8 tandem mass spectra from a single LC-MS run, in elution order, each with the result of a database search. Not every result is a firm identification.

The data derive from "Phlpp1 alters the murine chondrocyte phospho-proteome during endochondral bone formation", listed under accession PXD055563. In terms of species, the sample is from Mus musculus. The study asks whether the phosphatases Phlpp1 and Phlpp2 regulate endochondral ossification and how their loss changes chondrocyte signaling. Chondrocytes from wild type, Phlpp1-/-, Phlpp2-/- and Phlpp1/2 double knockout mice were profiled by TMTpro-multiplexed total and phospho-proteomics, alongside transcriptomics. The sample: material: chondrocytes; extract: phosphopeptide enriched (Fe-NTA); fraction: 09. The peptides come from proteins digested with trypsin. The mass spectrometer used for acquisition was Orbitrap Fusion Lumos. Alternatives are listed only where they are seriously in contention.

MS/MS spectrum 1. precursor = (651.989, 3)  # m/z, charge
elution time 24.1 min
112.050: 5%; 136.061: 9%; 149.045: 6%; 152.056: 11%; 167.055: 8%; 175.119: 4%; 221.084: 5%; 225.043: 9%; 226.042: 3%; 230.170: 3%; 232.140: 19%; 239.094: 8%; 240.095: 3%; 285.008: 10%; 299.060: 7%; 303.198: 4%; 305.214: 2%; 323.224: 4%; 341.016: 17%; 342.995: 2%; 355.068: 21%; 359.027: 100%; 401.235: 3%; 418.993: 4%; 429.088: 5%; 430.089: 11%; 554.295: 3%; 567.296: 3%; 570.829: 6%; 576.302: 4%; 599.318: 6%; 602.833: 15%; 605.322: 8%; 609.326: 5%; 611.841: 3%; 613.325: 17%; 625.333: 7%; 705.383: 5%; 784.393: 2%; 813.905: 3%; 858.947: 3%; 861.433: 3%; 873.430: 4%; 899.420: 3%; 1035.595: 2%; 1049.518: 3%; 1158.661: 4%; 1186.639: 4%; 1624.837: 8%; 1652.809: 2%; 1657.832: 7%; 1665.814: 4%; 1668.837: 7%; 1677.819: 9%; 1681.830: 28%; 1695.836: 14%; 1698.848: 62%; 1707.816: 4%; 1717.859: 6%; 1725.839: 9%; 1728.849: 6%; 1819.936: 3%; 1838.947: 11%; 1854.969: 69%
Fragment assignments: y2 = 232.14, b9-H3PO4 = 1624.84, b3 = 705.38, y1 = 175.12, y8-H3PO4++ = 576.30, b5-H3PO4 = 861.43, whole tag = 305.21
Match: [TMTpro]-ERDSS[Phospho]SEK[TMTpro]DGR - doubtful, 35%; else [TMTpro]-ERDS[Phospho]SSEK[TMTpro]DGR - doubtful, 25%; else [TMTpro]-ERDSSS[Phospho]EK[TMTpro]DGR - doubtful, 25%

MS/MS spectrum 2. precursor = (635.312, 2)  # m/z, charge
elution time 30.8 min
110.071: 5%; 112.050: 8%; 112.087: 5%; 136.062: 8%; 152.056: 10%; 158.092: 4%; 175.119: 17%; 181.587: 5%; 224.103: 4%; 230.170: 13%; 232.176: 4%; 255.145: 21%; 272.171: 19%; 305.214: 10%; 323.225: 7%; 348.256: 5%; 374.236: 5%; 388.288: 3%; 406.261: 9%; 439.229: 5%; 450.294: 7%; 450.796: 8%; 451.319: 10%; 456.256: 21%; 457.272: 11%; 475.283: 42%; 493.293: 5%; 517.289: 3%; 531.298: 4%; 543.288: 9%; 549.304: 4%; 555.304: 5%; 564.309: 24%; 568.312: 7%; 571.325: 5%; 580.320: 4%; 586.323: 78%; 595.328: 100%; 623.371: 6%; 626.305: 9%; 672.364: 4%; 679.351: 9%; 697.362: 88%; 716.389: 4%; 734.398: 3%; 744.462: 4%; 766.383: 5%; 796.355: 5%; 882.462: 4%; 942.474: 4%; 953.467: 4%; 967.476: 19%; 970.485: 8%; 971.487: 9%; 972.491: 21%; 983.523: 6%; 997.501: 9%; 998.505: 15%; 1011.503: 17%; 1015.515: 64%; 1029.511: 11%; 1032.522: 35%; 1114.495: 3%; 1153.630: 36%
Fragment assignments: y7 = 697.36, p-H3PO4++ = 586.32, b2-H3PO4 = 475.28, y4 = 456.26, y2-NH3 = 255.15, y2 = 272.17, y1 = 175.12, whole tag = 305.21, y5 = 543.29, y7-H2O = 679.35, p-H2O++ = 626.31, b1 = 406.26, y8-H3PO4 = 766.38, b5-H2O = 796.36, immonium R-NH3 = 112.09, y4-NH3 = 439.23, b5-H3PO4 = 716.39, y1-NH3 = 158.09
Match: [TMTpro]-TS[Phospho]PGSPSPR - confident, 99%
Chemical formula: C44[13C]7H86N13[15N]2O20P | Backbone bonds with an ion: 6 of 8 | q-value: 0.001

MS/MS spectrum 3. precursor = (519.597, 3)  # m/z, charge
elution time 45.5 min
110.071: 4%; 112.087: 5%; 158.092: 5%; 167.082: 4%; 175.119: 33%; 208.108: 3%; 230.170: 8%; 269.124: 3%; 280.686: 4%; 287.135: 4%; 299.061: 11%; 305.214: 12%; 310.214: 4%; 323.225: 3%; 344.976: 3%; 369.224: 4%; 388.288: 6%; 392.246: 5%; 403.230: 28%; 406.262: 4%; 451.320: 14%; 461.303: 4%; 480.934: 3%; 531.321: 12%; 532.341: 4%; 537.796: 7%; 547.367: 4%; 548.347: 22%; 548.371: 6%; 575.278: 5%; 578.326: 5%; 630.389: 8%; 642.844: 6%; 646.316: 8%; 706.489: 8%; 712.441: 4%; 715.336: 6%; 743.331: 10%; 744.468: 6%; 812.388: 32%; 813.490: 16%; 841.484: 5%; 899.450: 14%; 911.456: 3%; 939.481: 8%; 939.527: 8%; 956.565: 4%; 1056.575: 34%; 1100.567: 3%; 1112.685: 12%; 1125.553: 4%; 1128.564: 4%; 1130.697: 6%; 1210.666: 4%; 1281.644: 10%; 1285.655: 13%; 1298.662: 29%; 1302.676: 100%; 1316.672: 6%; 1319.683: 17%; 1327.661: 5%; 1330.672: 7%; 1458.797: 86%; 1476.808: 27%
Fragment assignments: b8-H3PO4 = 1056.58, y1 = 175.12, y8-H3PO4 = 812.39, y3 = 403.23, b2 = 548.35, b5-H3PO4 = 813.49, whole tag = 305.21, b2-NH3 = 531.32, b3-NH3 = 630.39, y6 = 646.32, b10-H3PO4++ = 642.84, y7-H3PO4 = 715.34, b4 = 744.47, b9-H3PO4++ = 578.33, y1-NH3 = 158.09, immonium R-NH3 = 112.09, b1 = 392.25, y5 = 575.28, y2-NH3 = 287.14
Match: [TMTpro]-SRVPS[Phospho]AGDVER - confident, 99%
Chemical formula: C55[13C]7H107N18[15N]2O24P | Backbone bonds with an ion: 7 of 10

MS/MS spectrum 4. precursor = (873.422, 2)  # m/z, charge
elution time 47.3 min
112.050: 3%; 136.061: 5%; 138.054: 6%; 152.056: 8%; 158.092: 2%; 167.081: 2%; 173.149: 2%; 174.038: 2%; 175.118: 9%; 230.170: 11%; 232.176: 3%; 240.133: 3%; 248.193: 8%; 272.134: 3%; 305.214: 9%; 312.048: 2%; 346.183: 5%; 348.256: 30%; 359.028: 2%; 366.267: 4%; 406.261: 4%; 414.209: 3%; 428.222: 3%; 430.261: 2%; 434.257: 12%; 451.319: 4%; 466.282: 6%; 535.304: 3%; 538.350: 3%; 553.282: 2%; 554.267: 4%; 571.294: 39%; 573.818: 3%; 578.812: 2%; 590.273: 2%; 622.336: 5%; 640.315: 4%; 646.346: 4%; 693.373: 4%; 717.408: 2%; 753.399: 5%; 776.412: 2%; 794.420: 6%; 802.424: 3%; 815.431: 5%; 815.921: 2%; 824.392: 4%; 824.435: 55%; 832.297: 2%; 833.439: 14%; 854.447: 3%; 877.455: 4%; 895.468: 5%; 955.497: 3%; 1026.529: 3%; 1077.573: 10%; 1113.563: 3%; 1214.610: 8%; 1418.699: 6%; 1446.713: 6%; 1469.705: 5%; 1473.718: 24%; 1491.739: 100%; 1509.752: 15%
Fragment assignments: p-H3PO4++ = 824.44, y6 = 571.29, b1 = 434.26, b8-H3PO4 = 1077.57, y1 = 175.12, whole tag = 305.21, y13-H3PO4 = 1214.61, b5 = 794.42, b6 = 895.47, y3 = 346.18, y8-H3PO4 = 753.40, b3 = 622.34, y7-H3PO4 = 640.32, b6-H2O = 877.46, b4 = 693.37, a1 = 406.26, y6-NH3 = 554.27, y10-H3PO4 = 955.50, y2-NH3 = 272.13, y12-H3PO4 = 1113.56, y11-H3PO4 = 1026.53, b2 = 535.30, y9-H3PO4 = 854.45, b5-H2O = 776.41, y1-NH3 = 158.09
Match: [TMTpro]-ETSATTLS[Phospho]PGAGNR - confident, 99%
Chemical formula: C62[13C]7H118N19[15N]2O29P | Backbone bonds with an ion: 9 of 13 | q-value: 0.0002

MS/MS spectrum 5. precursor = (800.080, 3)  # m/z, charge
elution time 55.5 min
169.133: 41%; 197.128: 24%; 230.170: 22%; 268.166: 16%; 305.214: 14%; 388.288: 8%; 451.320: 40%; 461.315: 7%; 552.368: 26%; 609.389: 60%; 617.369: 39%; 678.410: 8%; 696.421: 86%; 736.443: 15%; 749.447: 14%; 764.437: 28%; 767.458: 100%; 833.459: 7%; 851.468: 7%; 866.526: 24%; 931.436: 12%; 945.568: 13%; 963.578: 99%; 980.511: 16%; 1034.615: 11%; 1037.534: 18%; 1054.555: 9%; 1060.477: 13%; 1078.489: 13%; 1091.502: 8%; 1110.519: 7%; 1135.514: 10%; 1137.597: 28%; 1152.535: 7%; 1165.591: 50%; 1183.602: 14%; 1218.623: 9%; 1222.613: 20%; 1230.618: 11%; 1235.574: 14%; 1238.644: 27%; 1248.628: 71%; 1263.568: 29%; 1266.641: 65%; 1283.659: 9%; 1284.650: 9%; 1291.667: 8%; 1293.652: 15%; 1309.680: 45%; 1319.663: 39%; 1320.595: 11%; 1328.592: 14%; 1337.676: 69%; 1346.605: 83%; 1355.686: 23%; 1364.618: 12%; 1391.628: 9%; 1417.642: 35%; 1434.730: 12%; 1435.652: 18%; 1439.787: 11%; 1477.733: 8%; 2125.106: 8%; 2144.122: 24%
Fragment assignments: y5 = 767.46, y7 = 963.58, y4 = 696.42, b9-H2O = 1346.61, b10-H3PO4 = 1337.68, b9-H3PO4 = 1266.64, y3 = 609.39, b8-H3PO4 = 1165.59, int PV-CO = 169.13, y1 = 451.32, b3-H3PO4 = 617.37, b10-H2O = 1417.64, b8 = 1263.57, b4-H3PO4 = 764.44, y2 = 552.37, int PV = 197.13, y6 = 866.53, b10 = 1435.65, b7-H3PO4 = 1037.53, int APV = 268.17, b6-H3PO4 = 980.51, y5-H2O = 749.45, a8 = 1235.57, whole tag = 305.21, y7-H2O = 945.57, b6-H2O = 1060.48, b6 = 1078.49, b11-H3PO4 = 1434.73, b5-H2O = 931.44, b9 = 1364.62, y8 = 1034.62, b7 = 1135.51, y4-H2O = 678.41, b5-H3PO4 = 851.47, b1 = 461.32
Match: [TMTpro]-RSS[Phospho]FSEGQTAPVASGTK[TMTpro] - tentative, 60%; else [TMTpro]-RS[Phospho]SFSEGQTAPVASGTK[TMTpro] - tentative, 40%

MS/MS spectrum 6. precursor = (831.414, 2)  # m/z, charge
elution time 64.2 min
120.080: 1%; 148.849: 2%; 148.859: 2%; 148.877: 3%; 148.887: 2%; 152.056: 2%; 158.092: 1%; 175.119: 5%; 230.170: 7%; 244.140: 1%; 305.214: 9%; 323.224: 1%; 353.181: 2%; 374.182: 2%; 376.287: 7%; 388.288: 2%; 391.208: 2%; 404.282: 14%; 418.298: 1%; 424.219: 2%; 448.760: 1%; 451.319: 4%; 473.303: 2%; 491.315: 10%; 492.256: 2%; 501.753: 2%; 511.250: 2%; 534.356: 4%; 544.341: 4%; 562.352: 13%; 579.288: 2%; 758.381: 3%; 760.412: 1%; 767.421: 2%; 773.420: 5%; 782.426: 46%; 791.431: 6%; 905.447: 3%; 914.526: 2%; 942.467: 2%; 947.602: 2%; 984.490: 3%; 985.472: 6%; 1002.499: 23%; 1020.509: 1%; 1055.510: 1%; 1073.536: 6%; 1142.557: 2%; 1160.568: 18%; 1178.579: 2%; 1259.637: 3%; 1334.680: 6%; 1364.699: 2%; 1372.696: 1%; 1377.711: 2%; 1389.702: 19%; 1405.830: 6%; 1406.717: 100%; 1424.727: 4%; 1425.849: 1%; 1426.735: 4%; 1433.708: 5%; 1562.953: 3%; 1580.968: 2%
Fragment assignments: p-H3PO4++ = 782.43, y10-H3PO4 = 1002.50, y12-H3PO4 = 1160.57, b1 = 404.28, b3 = 562.35, b2 = 491.32, whole tag = 305.21, a1 = 376.29, y11-H3PO4 = 1073.54, y1 = 175.12, a3 = 534.36, b3-H2O = 544.34, y9-H3PO4 = 905.45, int PPSAA = 424.22, y3-H3PO4 = 391.21, y5-H3PO4 = 579.29, b2-H2O = 473.30, int PPSAAS = 511.25, y4-H3PO4 = 492.26, y10-H3PO4++ = 501.75, int SAPP = 353.18, b7 = 914.53, immonium F = 120.08, y1-NH3 = 158.09, y2-H3PO4 = 244.14
Match: [TMTpro]-VSAPPSAASTFS[Phospho]R - fairly confident, 95%
Chemical formula: C63[13C]7H114N17[15N]2O25P | Backbone bonds with an ion: 5 of 12 | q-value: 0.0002

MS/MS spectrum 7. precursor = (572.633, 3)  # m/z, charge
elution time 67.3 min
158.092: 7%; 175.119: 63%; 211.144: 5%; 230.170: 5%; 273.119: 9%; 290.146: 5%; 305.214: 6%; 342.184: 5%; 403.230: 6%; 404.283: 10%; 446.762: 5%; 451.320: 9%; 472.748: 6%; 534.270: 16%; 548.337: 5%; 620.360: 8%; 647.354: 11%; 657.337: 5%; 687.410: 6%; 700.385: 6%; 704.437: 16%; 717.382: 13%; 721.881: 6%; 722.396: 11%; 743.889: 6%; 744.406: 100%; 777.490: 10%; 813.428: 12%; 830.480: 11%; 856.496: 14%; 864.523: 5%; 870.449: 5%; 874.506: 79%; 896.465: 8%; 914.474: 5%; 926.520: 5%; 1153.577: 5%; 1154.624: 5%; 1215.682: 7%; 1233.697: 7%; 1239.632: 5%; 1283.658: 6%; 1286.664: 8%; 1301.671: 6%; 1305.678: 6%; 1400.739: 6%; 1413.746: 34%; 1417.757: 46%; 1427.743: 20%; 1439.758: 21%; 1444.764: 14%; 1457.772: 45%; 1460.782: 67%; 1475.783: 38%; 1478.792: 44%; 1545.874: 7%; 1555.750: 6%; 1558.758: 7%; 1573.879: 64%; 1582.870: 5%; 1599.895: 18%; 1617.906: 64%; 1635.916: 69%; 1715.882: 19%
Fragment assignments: y6 = 744.41, b6-H3PO4 = 874.51, y1 = 175.12, p = 1715.88, y4 = 534.27, b4 = 704.44, y7-H3PO4 = 813.43, b11-H3PO4++ = 722.40, y5 = 647.35, b1 = 404.28, y2-NH3 = 273.12, b9-H3PO4 = 1215.68, y1-NH3 = 158.09, b4-NH3 = 687.41, y3 = 403.23, whole tag = 305.21, y8-H3PO4 = 914.47, b9++ = 657.34, int PLM = 342.18, y2 = 290.15, b3 = 548.34
Match: [TMTpro]-VSGRTS[Phospho]PLMLDR - confident, 98%
Chemical formula: C63[13C]7H124N19[15N]2O24PS | Backbone bonds with an ion: 9 of 11 | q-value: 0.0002

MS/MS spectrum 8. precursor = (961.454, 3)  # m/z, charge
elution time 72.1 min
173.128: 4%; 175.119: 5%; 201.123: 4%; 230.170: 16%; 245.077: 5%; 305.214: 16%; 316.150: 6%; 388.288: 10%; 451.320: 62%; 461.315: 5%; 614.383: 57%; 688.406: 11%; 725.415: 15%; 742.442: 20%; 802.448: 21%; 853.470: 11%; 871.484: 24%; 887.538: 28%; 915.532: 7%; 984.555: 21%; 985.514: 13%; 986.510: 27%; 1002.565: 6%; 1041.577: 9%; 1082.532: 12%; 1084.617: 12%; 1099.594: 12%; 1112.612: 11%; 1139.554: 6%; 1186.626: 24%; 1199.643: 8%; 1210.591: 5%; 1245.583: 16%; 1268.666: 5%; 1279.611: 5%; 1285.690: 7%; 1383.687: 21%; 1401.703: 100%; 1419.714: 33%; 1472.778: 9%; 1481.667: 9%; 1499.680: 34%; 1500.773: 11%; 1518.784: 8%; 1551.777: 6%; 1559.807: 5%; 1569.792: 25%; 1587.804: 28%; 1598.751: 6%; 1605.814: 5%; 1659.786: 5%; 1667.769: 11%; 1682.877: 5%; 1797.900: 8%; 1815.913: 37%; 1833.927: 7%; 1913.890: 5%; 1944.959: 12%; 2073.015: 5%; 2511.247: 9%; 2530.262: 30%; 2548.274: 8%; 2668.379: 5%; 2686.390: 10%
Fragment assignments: y1 = 451.32, y2 = 614.38, b12-H3PO4 = 1499.68, y5 = 986.51, y4 = 871.48, y7 = 1186.63, b5-H3PO4 = 802.45, y9-NH3 = 1383.69, y3 = 742.44, whole tag = 305.21, y3-NH3 = 725.42, b7-H3PO4 = 1082.53, y6 = 1099.59, y4-H2O = 853.47, b4-H3PO4 = 688.41, b6-H3PO4 = 915.53, y8 = 1285.69, b8-H3PO4 = 1139.55, int SLD = 316.15, b13-H3PO4 = 1598.75, b16-H3PO4 = 1913.89, b1 = 461.32, b9-H3PO4 = 1210.59, y8-NH3 = 1268.67, int DE = 245.08, int SL = 201.12, int SL-CO = 173.13
Match: [TMTpro]-RTGS[Phospho]NIS[Phospho]GASSDVSLDEQYK[TMTpro] - doubtful, 35%; else [TMTpro]-RTGS[Phospho]NISGAS[Phospho]SDVSLDEQYK[TMTpro] - doubtful, 20%; else [TMTpro]-RT[Phospho]GSNIS[Phospho]GASSDVSLDEQYK[TMTpro] - doubtful, 15%; else [TMTpro]-RTGS[Phospho]NISGASS[Phospho]DVSLDEQYK[TMTpro] - doubtful, 15%